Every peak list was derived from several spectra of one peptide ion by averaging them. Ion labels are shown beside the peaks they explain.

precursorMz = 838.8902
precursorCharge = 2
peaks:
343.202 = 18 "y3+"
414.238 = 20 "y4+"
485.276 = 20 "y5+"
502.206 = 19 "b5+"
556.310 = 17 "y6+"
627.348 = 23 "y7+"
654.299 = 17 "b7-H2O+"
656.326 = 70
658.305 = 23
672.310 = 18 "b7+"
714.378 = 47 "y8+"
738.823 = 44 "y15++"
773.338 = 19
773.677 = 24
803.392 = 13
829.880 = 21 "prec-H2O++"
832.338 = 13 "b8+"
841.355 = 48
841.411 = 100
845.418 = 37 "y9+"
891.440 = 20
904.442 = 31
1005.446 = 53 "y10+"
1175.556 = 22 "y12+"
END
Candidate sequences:
1) SLN(+0.98)GEGLC(+57.02)MSAAAAAPR 99%
PTMs: deamidation on N3 and carbamidomethylation on C8
Calculated mass: 1675.7658 Da
Bond coverage: 10 of 16
Stretches of unproven order: S1-L2, N3-E5, G6-L7, A15-R17

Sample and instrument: Taxonomy: Zea mays. Peptide fragmentation: CID.